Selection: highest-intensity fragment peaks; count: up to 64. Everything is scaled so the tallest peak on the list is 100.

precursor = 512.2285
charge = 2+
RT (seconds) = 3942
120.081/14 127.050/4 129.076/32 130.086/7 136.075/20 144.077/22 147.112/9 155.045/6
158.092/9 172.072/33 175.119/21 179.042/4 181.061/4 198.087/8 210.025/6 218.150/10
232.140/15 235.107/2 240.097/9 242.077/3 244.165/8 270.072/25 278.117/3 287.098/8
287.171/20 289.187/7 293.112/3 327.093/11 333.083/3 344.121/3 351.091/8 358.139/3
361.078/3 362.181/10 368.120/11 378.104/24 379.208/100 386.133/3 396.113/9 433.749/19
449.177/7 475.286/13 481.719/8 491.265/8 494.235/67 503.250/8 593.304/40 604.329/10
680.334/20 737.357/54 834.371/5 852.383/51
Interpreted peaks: 175.119 is y1, 232.140 is y2, 379.208 is y3, 494.235 is y4, 593.304 is y5, 680.334 is y6, 737.357 is y7, 852.383 is y8, 172.072 is b1, 287.098 is b2, 344.121 is b3, 158.092 is y1-NH3, 362.181 is y3-NH3, 834.371 is y8-H2O, 270.072 is b2-NH3, 327.093 is b3-NH3, 144.077 is a1, 120.081 is imm(F)
Candidates: {"(carb)-QDGSVDFGR": "70%"}

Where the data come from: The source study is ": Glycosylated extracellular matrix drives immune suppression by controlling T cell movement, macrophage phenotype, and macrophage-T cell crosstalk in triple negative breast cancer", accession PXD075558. The analysed material came from Homo sapiens. Proteins were proteolysed with trypsin. Acquisition was done on Q Exactive.